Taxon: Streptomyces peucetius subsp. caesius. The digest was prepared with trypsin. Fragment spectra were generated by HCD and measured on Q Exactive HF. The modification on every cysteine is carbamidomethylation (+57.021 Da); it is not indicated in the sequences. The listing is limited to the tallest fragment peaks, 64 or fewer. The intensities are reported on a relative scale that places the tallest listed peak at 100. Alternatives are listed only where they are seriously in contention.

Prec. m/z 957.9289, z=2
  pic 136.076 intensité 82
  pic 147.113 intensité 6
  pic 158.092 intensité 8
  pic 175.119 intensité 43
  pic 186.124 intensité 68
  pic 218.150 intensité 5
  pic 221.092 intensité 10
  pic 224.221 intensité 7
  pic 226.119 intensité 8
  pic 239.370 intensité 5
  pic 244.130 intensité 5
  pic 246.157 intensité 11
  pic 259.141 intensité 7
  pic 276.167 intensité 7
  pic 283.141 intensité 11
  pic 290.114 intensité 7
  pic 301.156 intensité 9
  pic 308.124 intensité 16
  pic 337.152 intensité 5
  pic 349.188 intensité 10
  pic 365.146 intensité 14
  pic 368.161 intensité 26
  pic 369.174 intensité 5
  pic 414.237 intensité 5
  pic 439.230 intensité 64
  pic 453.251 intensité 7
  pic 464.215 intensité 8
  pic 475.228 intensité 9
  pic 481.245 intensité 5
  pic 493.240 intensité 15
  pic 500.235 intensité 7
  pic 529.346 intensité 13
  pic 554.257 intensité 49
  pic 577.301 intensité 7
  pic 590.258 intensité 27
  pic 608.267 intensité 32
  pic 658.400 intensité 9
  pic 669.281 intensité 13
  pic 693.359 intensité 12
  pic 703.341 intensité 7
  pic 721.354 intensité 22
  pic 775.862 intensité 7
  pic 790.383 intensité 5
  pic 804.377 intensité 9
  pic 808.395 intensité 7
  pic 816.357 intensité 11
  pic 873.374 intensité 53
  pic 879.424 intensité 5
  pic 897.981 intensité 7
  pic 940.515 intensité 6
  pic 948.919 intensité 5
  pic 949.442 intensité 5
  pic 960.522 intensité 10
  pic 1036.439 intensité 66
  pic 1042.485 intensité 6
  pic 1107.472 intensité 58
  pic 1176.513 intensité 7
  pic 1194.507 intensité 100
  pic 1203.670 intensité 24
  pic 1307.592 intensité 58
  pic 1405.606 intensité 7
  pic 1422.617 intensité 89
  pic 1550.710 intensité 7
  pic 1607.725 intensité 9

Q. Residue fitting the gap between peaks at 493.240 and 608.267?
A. Gap 115.027: aspartate (D), residue mass 115.027.

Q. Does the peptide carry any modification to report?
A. The answer is no.

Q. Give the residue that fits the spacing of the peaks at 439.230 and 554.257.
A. The peaks are 115.027 apart, matching aspartate (D) with residue mass 115.027.

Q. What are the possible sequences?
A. SGYGKDLSAYGFDDYTR, 0.99

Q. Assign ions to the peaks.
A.
ion	m/z
y(1)	175.119
y(2)	276.167
y(3)	439.230
y(4)	554.257
y(5)	669.281
y(6)	816.357
y(7)	873.374
y(8)	1036.439
y(9)	1107.472
y(10)	1194.507
y(11)	1307.592
y(12)	1422.617
y(13)	1550.710
y(13)^2	775.862
y(14)	1607.725
y(14)^2	804.377
b(3)	308.124
b(4)	365.146
b(5)	493.240
b(6)	608.267
b(7)	721.354
b(9)	879.424
b(10)	1042.485
y(1)-NH3	158.092
y(2)-NH3	259.141
b(3)-H2O	290.114
b(5)-H2O	475.228
b(6)-H2O	590.258
b(7)-H2O	703.341
a(4)	337.152
a(7)	693.359
prec-H2O^2	948.919
int GK	186.124
int GY	221.092
int KD	244.130
int YGK	349.188
int YGF	368.161
int GKDL	414.237
int YGKD	464.215
Imm-Y	136.076